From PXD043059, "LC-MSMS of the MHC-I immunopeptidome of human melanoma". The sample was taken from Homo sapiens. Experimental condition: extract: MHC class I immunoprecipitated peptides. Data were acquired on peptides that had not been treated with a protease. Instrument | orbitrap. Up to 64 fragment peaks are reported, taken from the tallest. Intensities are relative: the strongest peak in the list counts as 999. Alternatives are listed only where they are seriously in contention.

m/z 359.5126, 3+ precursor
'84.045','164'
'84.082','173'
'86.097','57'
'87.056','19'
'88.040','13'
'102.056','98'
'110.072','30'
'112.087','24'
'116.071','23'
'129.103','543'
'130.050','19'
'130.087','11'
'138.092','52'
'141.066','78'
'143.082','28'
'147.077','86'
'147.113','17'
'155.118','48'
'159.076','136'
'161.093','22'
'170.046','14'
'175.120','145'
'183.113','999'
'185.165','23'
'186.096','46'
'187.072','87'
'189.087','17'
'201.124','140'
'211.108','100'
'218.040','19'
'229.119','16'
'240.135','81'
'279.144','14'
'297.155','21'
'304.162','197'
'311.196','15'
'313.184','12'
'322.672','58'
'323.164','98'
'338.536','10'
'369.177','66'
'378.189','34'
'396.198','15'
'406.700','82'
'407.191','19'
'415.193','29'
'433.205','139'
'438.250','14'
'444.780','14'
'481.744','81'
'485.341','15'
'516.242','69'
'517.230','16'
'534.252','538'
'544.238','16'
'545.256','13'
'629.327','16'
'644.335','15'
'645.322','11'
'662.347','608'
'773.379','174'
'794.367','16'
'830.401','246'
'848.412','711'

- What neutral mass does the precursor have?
  The calculation (m/z − 1.00728) × 3 returns 1075.516 Da.

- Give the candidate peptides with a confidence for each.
  EVGEKTEER (99%)

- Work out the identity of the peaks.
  {"imm(E-H2O)": 84.045, "imm(K-NH3)": 84.082, "a1": 102.056, "imm(R-NH3)": 112.087, "int(GE-CO)": 159.076, "y1": 175.120, "int(GE)": 187.072, "a2": 201.124, "b2-H2O": 211.108, "b2": 229.119, "y2": 304.162, "y5-NH3^2": 323.164, "y6^2": 396.198, "y3-H2O": 415.193, "y3": 433.205, "y4-H2O": 516.242, "y4-NH3": 517.230, "y4": 534.252, "y5-NH3": 645.322, "y5": 662.347, "y7-H2O": 830.401, "y7": 848.412}

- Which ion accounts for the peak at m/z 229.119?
  What appears at m/z 229.119 is b2, namely the first 2 residues (EV), charge 1+.

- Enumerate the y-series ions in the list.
  y1, y2, y3, y4, y5, y6 and y7.